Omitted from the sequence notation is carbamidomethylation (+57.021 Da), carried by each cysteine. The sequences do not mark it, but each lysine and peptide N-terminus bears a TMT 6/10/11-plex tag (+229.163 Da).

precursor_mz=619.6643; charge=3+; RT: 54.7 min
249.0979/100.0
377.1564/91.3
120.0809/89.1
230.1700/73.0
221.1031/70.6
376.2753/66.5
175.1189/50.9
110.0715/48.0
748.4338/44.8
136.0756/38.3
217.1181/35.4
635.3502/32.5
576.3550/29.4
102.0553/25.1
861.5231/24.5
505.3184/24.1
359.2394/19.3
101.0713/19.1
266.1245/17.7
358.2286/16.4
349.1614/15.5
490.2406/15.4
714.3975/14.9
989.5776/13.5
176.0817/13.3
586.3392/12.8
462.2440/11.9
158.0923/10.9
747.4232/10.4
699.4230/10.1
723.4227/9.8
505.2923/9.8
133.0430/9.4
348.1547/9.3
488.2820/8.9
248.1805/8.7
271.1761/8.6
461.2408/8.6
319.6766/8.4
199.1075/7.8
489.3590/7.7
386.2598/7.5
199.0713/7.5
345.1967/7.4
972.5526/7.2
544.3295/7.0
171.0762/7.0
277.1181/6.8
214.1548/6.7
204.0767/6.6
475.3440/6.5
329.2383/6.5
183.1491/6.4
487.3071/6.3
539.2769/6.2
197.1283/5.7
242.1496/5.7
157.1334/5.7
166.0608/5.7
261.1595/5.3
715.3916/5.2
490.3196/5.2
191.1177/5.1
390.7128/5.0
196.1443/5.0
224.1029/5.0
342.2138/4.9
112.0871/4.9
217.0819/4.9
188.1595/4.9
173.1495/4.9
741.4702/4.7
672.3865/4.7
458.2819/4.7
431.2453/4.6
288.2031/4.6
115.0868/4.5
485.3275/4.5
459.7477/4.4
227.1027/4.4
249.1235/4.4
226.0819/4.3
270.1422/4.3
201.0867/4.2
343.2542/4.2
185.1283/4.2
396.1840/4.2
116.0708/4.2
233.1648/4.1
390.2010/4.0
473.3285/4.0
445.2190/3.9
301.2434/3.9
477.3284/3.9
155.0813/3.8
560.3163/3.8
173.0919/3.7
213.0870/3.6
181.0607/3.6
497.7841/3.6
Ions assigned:
101.07 → imm(Q)
102.06 → imm(E)
120.08 → imm(F)
230.17 → intact tag
358.23 → b1
376.28 → y1
487.31 → y2-H2O
505.29 → b2
505.32 → y2
576.36 → y3
723.42 → y4
747.42 → b4
Rank 1: QFIENGSEFAQ(+0.98)K
Estimated confidence: 85%
Other possibilities: nothing close
Elemental formula: C78[13C]8H131N17[15N]2O26; Theoretical neutral mass: 1855.9722 Da; Precursor error: -0.6 ppm; Intensity explained: 26%; Protein's organism: Homo sapiens; Precursor neutral mass: 1855.971 Da

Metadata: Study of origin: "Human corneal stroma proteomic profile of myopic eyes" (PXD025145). Sample origin: Homo sapiens. Experimental condition: run type: fraction series; material: corneal stroma tissue (surgical lenticule); clinical group: myopia; tmt channels: low myopia (3 pools) and high myopia (3 pools); fraction: fraction 5. Protein cleavage by trypsin. The instrument was Q Exactive, and the fragmentation method was HCD.